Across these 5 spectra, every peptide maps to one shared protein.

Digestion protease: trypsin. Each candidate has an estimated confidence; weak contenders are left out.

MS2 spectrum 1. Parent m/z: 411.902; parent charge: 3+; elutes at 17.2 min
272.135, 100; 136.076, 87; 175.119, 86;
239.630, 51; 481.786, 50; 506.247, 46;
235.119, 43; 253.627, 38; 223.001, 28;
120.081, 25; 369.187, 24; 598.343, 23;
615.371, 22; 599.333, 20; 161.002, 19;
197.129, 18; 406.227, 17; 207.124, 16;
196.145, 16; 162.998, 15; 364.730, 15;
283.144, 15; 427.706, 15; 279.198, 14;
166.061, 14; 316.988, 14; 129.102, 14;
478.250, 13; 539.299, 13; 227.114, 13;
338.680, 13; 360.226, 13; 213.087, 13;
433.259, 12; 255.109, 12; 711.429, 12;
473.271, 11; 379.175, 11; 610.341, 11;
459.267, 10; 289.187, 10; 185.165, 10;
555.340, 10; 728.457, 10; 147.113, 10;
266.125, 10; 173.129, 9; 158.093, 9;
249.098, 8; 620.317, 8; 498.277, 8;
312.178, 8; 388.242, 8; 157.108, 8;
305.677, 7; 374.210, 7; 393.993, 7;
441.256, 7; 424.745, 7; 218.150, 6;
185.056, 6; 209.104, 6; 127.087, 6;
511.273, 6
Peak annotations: 157.108 y1-H2O | 158.093 y1-NH3 | 175.119 y1 | 207.124 int(PH-CO) | 213.087 int(DP) | 235.119 int(PH) | 253.627 b4²⁺ | 255.109 b2-NH3 | 272.135 b2 | 338.680 b6²⁺ | 364.730 y7²⁺ | 369.187 b3 | 388.242 y3 | 406.227 p-NH3³⁺ | 424.745 y8-NH3²⁺ | 433.259 y8²⁺ | 473.271 y9-NH3²⁺ | 478.250 a4 | 481.786 y9²⁺ | 506.247 b4 | 539.299 y10²⁺ | 598.343 y6-NH3 | 615.371 y6 | 711.429 y7-NH3 | 728.457 y7
Leading candidate: RDPHLGAVGRR
ID confidence: confident
Other candidates: none in contention

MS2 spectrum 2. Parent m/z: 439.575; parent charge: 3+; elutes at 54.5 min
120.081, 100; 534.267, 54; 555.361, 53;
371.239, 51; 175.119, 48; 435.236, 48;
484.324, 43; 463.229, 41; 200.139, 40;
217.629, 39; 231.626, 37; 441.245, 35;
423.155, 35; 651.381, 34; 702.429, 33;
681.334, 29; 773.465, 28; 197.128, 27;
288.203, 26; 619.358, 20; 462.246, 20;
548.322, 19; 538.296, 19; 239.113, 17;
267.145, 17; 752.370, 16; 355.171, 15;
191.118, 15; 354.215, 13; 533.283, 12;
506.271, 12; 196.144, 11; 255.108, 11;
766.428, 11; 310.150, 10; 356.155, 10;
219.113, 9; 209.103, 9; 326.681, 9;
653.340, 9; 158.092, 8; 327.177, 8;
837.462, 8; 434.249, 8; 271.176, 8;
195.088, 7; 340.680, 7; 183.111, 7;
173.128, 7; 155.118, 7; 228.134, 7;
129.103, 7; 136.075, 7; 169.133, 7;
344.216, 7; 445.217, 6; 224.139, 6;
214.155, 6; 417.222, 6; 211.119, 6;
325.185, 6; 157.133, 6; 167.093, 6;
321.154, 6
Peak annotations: 120.081 imm(F) | 158.092 y1-NH3 | 175.119 y1 | 191.118 int(AF-CO) | 209.103 int(HA) | 211.119 int(TH-CO) | 214.155 a2 | 219.113 int(AF) | 224.139 b2-H2O | 231.626 b4-H2O²⁺ | 239.113 int(TH) | 267.145 b5-H2O²⁺ | 271.176 y2-NH3 | 288.203 y2 | 310.150 int(THA) | 325.185 b3-H2O | 340.680 b6-H2O²⁺ | 371.239 y3-CH4SO | 435.236 y3 | 462.246 b4-H2O | 463.229 b4-NH3 | 484.324 y4-CH4SO | 533.283 b5-H2O | 534.267 b5-NH3 | 548.322 y4 | 555.361 y5-CH4SO | 619.358 y5 | 681.334 b6-NH3 | 702.429 y6-CH4SO | 752.370 b7-NH3 | 766.428 y6 | 773.465 y7-CH4SO | 837.462 y7
Leading candidate: QLTHAFALM(ox)LR
ID confidence: confident
Other candidates: none in contention

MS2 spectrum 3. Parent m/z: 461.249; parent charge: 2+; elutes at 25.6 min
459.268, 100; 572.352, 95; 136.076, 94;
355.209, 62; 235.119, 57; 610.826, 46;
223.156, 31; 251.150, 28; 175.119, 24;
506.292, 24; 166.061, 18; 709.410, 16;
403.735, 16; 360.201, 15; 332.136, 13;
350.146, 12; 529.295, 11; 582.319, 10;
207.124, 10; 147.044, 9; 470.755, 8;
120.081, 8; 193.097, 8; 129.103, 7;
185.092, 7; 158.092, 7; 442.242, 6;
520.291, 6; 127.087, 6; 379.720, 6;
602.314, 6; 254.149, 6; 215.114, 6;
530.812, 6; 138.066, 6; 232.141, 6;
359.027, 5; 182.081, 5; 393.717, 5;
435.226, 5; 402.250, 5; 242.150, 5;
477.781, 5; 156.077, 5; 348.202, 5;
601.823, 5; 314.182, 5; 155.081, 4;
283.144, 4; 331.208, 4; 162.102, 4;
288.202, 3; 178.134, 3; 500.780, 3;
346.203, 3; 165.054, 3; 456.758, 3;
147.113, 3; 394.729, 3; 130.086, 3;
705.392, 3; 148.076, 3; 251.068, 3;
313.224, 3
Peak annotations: 158.092 y1-NH3 | 175.119 y1 | 185.092 a2 | 207.124 int(PH-CO) | 215.114 y2-NH3 | 223.156 int(HL-CO) | 232.141 y2 | 235.119 int(PH) | 242.150 int(LGA) | 251.150 int(HL) | 314.182 y3-NH3 | 331.208 y3 | 332.136 b3-H2O | 348.202 int(PHL) | 350.146 b3 | 355.209 y7²⁺ | 402.250 y4 | 403.735 y8²⁺ | 442.242 y5-NH3 | 459.268 y5 | 572.352 y6 | 709.410 y7
Leading candidate: DPHLGAVGR
ID confidence: confident
Other candidates: none in contention

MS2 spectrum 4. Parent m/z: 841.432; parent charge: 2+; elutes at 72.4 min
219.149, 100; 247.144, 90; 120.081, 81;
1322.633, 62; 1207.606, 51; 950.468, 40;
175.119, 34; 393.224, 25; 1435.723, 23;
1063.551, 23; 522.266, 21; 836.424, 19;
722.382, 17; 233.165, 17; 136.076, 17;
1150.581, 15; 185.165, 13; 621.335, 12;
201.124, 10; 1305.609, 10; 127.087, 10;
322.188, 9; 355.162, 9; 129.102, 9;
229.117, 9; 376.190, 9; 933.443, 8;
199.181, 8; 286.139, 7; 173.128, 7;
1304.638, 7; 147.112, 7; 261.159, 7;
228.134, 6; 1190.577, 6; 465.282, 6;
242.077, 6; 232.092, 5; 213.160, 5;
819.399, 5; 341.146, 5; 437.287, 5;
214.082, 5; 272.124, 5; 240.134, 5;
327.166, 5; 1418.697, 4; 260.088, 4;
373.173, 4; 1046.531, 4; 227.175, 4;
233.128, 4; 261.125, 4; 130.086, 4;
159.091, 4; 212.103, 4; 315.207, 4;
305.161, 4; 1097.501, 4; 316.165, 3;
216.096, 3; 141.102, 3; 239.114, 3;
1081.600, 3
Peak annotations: 120.081 imm(F) | 173.128 int(SL-CO) | 175.119 y1 | 201.124 int(SL) | 216.096 int(NT) | 219.149 a2 | 228.134 int(LN) | 229.117 int(ID) | 233.165 int(FI-CO) | 242.077 int(DGS-H2O) | 247.144 b2 | 260.088 int(DGS) | 261.159 int(FI) | 286.139 int(IDG) | 305.161 y2-NH3 | 322.188 y2 | 373.173 int(IDGS) | 393.224 y3 | 522.266 y4 | 621.335 y5 | 722.382 y6 | 819.399 y7-NH3 | 836.424 y7 | 933.443 y8-NH3 | 950.468 y8 | 1046.531 y9-NH3 | 1063.551 y9 | 1150.581 y10 | 1190.577 y11-NH3 | 1207.606 y11 | 1305.609 y12-NH3 | 1322.633 y12 | 1418.697 y13-NH3 | 1435.723 y13
Leading candidate: VFIDGSLNNTVEAFR
ID confidence: confident
Other candidates: none in contention

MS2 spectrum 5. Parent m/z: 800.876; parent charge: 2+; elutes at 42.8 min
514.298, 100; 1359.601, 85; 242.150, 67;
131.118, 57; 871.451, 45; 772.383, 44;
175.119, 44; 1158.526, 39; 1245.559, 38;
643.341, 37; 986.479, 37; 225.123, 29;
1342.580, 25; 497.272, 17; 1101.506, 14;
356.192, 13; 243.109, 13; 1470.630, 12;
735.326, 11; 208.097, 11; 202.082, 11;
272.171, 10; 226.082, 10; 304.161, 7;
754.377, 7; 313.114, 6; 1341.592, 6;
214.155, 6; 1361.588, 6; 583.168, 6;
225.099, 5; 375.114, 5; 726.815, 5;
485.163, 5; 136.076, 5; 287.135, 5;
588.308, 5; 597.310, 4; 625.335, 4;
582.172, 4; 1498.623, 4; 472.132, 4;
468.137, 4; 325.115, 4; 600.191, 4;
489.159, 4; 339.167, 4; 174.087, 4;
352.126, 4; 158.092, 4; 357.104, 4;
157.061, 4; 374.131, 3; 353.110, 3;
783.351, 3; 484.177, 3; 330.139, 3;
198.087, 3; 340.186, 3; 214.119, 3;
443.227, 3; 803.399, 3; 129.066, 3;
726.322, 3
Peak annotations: 158.092 y1-NH3 | 174.087 int(NS-CO) | 175.119 y1 | 202.082 int(NS) | 214.155 a2 | 225.123 b2-NH3 | 242.150 b2 | 243.109 int(QN) | 287.135 y2-NH3 | 304.161 y2 | 330.139 int(QNS) | 339.167 b3-NH3 | 340.186 int(EPL) | 356.192 b3 | 374.131 int(NSGD) | 375.114 int(SGDD) | 443.227 b4 | 497.272 y4-NH3 | 514.298 y4 | 625.335 y5-H2O | 643.341 y5 | 735.326 y13-H2O²⁺ | 754.377 y6-H2O | 772.383 y6 | 871.451 y7 | 986.479 y8 | 1101.506 y9 | 1158.526 y10 | 1245.559 y11 | 1341.592 y12-H2O | 1342.580 y12-NH3 | 1359.601 y12 | 1470.630 y13-NH3
Leading candidate: IQNSGDDVEEPLER
ID confidence: confident
Other candidates: none in contention

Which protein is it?
RRM domain-containing protein (PTSG_00905, F2TXU0, Salpingoeca rosetta).

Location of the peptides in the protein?
RDPHLGAVGRR (224-234), DPHLGAVGR (225-233), VFIDGSLNNTVEAFR (235-249), QLTHAFALMLR (333-343), IQNSGDDVEEPLER (429-442).

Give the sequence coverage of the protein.
51/947 residues (5%).